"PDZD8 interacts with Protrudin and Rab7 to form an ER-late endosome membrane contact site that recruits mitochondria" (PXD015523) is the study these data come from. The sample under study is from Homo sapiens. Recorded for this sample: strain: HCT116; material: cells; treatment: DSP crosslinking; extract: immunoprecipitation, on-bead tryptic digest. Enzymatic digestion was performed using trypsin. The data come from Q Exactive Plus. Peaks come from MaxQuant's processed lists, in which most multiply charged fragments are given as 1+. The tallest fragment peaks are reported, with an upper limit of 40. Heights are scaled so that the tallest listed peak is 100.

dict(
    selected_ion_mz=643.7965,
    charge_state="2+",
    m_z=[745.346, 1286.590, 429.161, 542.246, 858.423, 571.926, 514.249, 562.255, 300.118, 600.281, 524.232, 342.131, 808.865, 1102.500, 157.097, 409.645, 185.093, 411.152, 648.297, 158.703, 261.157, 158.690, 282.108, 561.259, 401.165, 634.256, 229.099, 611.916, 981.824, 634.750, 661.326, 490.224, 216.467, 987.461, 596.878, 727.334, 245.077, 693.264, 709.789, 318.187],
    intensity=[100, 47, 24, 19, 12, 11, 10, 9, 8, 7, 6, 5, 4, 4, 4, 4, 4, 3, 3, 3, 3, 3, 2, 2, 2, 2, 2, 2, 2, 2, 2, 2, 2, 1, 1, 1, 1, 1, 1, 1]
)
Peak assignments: a2 at 157.097; b2 at 185.093; DE internal at 245.077; y3 at 261.157; b3-18 at 282.108; b3 at 300.118; PDE internal at 342.131; a4 at 401.165; b4-18 at 411.152; b4 at 429.161; y6 at 490.224; a5 at 514.249; b5-18 at 524.232; b5 at 542.246; y7 at 561.259; y13^2 at 600.281; y8 at 648.297; y9-18 at 727.334; y9 at 745.346; y10 at 858.423; y11 at 987.461; y12 at 1102.500; p at 1286.590
Putative IDs: {"SPDELPSAGGDGGK": 0.99}
Modified residues: none
Chemical formula: C52H83N15O23
Matched intensity: 84%
Bond coverage: 9 of 13
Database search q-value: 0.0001
Source protein: Protein diaphanous homolog 1 (DIAPH1, O60610)
Location: 22-35
Species: Homo sapiens
Precursor neutral mass: 1285.578 Da
Order not shown by the fragments: G9-D11, G12-K14